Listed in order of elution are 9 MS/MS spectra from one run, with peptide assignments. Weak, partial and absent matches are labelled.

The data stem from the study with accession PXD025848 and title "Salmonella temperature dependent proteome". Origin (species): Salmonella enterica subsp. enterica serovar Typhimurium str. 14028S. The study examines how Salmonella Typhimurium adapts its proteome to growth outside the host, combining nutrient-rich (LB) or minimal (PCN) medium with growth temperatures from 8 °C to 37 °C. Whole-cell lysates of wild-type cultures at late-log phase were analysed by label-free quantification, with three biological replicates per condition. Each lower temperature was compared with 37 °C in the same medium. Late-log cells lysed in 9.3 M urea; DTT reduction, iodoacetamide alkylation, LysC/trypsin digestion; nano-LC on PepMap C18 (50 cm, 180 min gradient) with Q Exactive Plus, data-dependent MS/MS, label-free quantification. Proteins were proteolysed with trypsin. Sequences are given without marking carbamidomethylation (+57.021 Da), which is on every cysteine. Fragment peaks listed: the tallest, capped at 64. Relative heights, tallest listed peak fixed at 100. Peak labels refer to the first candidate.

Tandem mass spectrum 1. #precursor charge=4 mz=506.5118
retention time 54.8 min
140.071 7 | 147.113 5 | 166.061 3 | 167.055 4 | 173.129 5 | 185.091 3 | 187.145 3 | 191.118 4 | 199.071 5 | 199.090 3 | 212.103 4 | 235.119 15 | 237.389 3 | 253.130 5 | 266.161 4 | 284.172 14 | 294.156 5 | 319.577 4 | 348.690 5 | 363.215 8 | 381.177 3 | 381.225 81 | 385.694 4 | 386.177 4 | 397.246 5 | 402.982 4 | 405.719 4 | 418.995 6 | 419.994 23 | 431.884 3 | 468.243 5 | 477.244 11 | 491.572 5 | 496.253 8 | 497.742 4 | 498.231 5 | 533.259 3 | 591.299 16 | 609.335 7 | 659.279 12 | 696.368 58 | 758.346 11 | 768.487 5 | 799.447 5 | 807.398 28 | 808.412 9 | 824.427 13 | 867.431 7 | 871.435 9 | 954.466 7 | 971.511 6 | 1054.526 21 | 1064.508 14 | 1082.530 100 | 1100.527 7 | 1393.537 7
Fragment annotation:
1082.530 b10-H2O+
381.225 y3+
696.368 y6+
807.398 y7-NH3+
591.299 b11-H2O++
235.119 internal PH
284.172 y2+
824.427 y7+
477.244 b9-H2O++
496.253 y4+
363.215 y3-H2O+
867.431 b8-NH3+
954.466 b9-NH3+
1100.527 b10+
609.335 y5+
147.113 y1+
348.690 y6++
212.103 b2-H2O+
386.177 internal RNN(+0.98)
191.118 y3++
266.161 y2-H2O+
Interpretation: QTLVRNN(+0.98)GSEVQSLDPHK (0.70); alternatively QTLVRN(+0.98)NGSEVQSLDPHK (0.20)
Observed mass: 2022.018 Da

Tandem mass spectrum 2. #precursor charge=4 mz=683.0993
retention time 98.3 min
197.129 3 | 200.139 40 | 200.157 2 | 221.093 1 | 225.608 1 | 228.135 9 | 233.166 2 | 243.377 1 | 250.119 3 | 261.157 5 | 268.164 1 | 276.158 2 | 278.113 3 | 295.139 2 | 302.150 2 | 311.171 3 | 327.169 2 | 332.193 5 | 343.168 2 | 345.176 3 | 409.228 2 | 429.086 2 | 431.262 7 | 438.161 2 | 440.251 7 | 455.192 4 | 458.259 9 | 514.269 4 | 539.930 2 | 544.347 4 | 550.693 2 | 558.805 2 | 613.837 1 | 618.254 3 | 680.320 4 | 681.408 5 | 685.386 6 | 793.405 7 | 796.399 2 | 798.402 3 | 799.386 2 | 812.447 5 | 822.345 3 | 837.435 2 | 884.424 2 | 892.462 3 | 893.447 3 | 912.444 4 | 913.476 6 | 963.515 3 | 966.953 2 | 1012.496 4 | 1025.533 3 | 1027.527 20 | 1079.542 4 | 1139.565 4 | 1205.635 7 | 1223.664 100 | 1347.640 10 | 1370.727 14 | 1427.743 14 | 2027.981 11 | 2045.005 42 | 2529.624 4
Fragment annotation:
1223.664 y11+
2045.005 y19+
200.139 a2+
1027.527 y9+
1427.743 y13+
1370.727 y12+
2027.981 y19-NH3+
458.259 internal IDTK
228.135 b2+
1205.635 y11-H2O+
431.262 y4+
913.476 y8+
685.386 b6+
332.193 y3+
261.157 y2+
812.447 y7+
681.408 y6+
680.320 b13++
514.269 y9++
544.347 y5+
1079.542 y20++
455.192 internal PN(+0.98)GAN
1139.565 b11+
345.176 internal DTK
197.129 internal PV
311.171 internal PVN
1025.533 b10+
618.254 internal PN(+0.98)GANY
250.119 internal NY-CO
278.113 internal NY
796.399 y22+++
327.169 internal DTK-H2O
343.168 b3+
302.150 internal GFP
221.093 internal YG
Interpretation: NIDTKLPN(+0.98)GANYGFPVNTMHIVANK (0.90)
Modifications: deamidation on N8 | Intensity explained: 81% | Observed mass: 2728.368 Da

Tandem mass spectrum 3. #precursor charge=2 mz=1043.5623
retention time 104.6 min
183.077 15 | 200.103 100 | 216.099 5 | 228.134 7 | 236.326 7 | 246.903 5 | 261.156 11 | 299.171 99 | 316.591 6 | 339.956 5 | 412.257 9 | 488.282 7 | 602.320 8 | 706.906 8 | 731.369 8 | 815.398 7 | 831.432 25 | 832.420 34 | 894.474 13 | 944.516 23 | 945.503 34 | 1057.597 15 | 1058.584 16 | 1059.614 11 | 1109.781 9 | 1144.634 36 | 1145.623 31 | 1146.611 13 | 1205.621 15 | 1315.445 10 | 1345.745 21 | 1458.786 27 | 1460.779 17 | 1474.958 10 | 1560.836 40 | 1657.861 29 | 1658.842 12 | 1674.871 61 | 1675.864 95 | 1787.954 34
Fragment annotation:
200.103 b2+
299.171 b3+
1675.864 y15+ M+1
1674.871 y15+
1560.836 y14+
1787.954 y16+
832.420 y7+
945.503 y8+
1145.623 y10+
1657.861 y15-NH3+
1345.745 y12+
1058.584 y9+
183.077 b2-NH3+
894.474 y16++
261.156 y2+
412.257 b4+
731.369 y6+
488.282 y4+
228.134 internal QV
815.398 y7-NH3+
216.099 internal NT
Interpretation: AQVINTNSLSLLTQN(+0.98)NLNK (0.50); alternatively AQVINTNSLSLLTQ(+0.98)NNLNK (0.40)
Localization is not certain.
Observed mass: 2085.110 Da

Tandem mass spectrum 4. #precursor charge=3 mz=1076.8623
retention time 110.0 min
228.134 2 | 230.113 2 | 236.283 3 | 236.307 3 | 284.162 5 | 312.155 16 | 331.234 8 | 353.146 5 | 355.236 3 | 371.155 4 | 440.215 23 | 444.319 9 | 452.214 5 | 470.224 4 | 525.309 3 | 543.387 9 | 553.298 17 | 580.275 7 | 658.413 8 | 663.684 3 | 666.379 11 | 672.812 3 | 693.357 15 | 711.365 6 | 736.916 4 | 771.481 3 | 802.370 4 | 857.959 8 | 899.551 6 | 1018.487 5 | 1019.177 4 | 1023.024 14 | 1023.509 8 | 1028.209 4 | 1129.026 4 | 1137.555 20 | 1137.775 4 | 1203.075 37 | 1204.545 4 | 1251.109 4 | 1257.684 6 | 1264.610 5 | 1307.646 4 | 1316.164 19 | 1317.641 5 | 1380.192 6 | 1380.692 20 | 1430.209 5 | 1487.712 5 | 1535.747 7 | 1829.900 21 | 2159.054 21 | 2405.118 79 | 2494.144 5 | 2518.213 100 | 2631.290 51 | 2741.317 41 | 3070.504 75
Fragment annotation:
2518.213 y22+
2405.118 y21+
3070.504 y27+
2631.290 y23+
2741.317 y24-H2O+
1203.075 y21++
440.215 internal PDVQ
1829.900 y16+
1137.555 y20++
1380.692 y24++ M+1
1316.164 y23++
553.298 internal PDVQL
312.155 internal PDV
693.357 b7-H2O+
1023.024 y18++
666.379 internal PDVQLL
444.319 y4+
543.387 y5+
658.413 y6+
331.234 y3+
580.275 b6-H2O+
1535.747 y27++
1380.192 y24++
711.365 b7+
1257.684 y11+
899.551 y8+
353.146 b4-H2O+
452.214 b5-H2O+
1307.646 y23-NH3++
371.155 b4+
470.224 b5+
1251.109 y22-NH3++
1129.026 y20-NH3++
736.916 y13++
355.236 internal QLL
228.134 a3+
Interpretation: SAPDVQLLMNDSQNDQSKQN(+0.98)DQIDVLLAK (0.60); alternatively SAPDVQLLMNDSQN(+0.98)DQSKQNDQIDVLLAK (0.20); alternatively SAPDVQLLMNDSQNDQSKQ(+0.98)NDQIDVLLAK (0.15)
Localization is not certain.
Observed mass: 3227.565 Da

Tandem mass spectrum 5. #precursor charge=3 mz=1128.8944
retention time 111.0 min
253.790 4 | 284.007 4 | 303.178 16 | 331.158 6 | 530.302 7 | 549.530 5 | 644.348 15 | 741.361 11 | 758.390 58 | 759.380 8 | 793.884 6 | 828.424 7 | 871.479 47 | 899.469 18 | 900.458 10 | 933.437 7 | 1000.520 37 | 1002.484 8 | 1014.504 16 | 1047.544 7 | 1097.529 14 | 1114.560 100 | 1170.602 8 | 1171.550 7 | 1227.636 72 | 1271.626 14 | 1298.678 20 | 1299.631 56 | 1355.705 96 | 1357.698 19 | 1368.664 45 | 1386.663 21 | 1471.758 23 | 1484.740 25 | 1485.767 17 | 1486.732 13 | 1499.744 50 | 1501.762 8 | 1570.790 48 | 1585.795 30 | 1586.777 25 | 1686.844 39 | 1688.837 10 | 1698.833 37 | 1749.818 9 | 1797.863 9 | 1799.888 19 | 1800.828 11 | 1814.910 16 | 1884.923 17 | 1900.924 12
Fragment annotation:
1114.560 y9+
1355.705 y12+
1227.636 y10+
758.390 y6+
1299.631 b13+
1499.744 b15+
1570.790 b16+
871.479 y7+
1368.664 b14-H2O+
1686.844 y15+
1698.833 b17+
1000.520 y8+
1585.795 y14+
1484.740 y13+
1471.758 a15+
1386.663 b14+
1298.678 y11+
1799.888 b18+
899.469 b9+
1814.910 y16+
303.178 y2+
1014.504 b10+
644.348 y5+
1097.529 y9-NH3+
1900.924 b19+
741.361 y6-NH3+
900.458 b18++
1797.863 y16-NH3+
530.302 y4+
828.424 b8+
Interpretation: GLTQASRNAN(+0.98)DGISIAQTTEGALNEINNNLQR (0.90); alternatively GLTQASRN(+0.98)ANDGISIAQTTEGALNEINNNLQR (0.05)
Localization is not certain.
Modifications: deamidation on N10 | Intensity explained: 82% | Observed mass: 3383.661 Da

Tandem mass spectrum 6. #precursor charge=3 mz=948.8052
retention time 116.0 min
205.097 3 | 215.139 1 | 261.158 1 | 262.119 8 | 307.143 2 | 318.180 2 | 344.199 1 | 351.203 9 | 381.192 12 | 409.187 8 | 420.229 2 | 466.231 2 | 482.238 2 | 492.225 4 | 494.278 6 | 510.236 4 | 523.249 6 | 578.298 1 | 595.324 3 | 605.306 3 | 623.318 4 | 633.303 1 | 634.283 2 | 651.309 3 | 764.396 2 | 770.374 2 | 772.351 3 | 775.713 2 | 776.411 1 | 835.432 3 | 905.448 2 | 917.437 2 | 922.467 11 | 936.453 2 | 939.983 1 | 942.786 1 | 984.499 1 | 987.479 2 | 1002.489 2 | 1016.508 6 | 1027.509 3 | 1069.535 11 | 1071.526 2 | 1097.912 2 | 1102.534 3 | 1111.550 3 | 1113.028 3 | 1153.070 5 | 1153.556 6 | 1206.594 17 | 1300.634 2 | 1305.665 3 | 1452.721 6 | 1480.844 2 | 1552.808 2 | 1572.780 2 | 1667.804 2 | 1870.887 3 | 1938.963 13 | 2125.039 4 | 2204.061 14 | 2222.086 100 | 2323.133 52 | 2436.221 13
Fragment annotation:
2222.086 y21+
2323.133 y22+
1206.594 y11+
2204.061 y21-H2O+
2436.221 y23+
1938.963 y18+
381.192 a4+
1069.535 y10+
922.467 y9+
351.203 y3+
262.119 b3+
409.187 b4+
1452.721 y13+
1153.556 y22-NH3++
523.249 y5+
1153.070 b22-NH3++
2125.039 y20+
623.318 b6+
205.097 b2+
1111.550 y21++
651.309 y6+
605.306 b6-H2O+
1305.665 y12+
1102.534 y21-H2O++
595.324 a6+
835.432 y8+
1027.509 y19++
764.396 y7+
770.374 b15++
466.231 y4+
634.283 y6-NH3+
318.180 internal GFI
905.448 y9-NH3+
215.139 internal IT
261.158 internal FI
776.411 y14++
Interpretation: GFGFITPADGSKDVFVHFSAIQGN(+0.98)GFK (0.99)
Modifications: deamidation on N24 | Intensity explained: 84% | Observed mass: 2843.394 Da

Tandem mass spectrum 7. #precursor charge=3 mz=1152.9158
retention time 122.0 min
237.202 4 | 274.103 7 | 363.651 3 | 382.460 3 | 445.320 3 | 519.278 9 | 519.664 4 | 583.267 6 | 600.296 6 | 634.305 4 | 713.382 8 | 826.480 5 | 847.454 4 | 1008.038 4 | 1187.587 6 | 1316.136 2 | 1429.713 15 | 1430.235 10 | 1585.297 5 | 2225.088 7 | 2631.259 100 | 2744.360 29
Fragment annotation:
2631.259 y24+
2744.360 y25+
519.278 y5+
713.382 b7+
274.103 b3+
600.296 b6+
583.267 b6-NH3+
634.305 y6+
1316.136 y24++
Interpretation: SGEINVIIPSAVFDGREVQPDQMININ(+0.98)GSLDK (0.60)
Observed mass: 3455.726 Da

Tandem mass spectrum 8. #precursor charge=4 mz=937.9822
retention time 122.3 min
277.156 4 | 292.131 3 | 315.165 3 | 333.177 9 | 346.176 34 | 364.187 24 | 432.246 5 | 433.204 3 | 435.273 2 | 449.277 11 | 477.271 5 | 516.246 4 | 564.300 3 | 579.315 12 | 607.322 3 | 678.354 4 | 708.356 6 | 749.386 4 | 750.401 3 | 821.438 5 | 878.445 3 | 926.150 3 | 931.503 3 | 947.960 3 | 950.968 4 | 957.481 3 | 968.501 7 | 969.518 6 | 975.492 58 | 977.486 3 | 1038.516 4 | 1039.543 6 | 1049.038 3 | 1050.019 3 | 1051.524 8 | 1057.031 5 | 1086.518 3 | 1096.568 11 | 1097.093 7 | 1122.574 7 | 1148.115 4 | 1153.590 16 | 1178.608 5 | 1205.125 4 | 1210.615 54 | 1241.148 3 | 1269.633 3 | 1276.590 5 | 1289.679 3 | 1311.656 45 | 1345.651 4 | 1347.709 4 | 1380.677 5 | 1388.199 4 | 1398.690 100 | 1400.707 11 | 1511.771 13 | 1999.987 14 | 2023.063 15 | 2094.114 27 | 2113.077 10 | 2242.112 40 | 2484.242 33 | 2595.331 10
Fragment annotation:
2094.114 y19+
2023.063 y18+
2595.331 y24+
1097.093 y20++
969.518 y27+++
1205.125 y22++
1388.199 y26-H2O++
1038.516 b10-NH3+
1347.709 y25++
1269.633 b12+
Interpretation: VANDQSIDLVVDAN(+0.98)TVAYNSSDVKDITADVLKQVK (0.50)
Observed mass: 3747.900 Da

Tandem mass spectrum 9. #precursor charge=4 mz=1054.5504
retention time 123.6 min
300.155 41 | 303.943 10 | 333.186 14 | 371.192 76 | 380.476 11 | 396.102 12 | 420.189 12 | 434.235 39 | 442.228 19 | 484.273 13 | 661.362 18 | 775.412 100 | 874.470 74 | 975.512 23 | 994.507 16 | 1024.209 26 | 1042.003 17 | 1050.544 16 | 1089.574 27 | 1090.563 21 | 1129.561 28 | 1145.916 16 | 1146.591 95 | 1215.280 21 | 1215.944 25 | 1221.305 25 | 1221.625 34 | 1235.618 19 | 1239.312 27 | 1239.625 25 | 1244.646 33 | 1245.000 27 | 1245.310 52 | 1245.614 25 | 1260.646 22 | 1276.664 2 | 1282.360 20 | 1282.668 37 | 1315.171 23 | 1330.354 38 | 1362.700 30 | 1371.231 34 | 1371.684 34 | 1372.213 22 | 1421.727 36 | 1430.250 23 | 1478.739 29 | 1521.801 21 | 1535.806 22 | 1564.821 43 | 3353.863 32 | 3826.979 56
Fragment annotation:
775.412 y7+
1146.591 y11+
371.192 b4+
874.470 y8+
3826.979 y36-H2O+
1564.821 b15-H2O+
300.155 b3+
434.235 y4+
1421.727 b27++
1371.231 b26++
1244.646 y35+++
1362.700 b26-NH3++
1478.739 b28++
1129.561 y11-NH3+
1089.574 y10+
975.512 y9+
1282.360 y36+++
1235.618 b23++
661.362 y6+
333.186 y3+
484.273 b5+
Interpretation: IDAALAQVDTLRSDLGAVQNRFN(+0.98)SAITNLGNTVNNLTSAR (0.35); alternatively IDAALAQVDTLRSDLGAVQN(+0.98)RFNSAITNLGNTVNNLTSAR (0.35); alternatively IDAALAQ(+0.98)VDTLRSDLGAVQNRFNSAITNLGNTVNNLTSAR (0.05); alternatively IDAALAQVDTLRSDLGAVQ(+0.98)NRFNSAITNLGNTVNNLTSAR (0.05)
Localization is not certain.
Observed mass: 4214.172 Da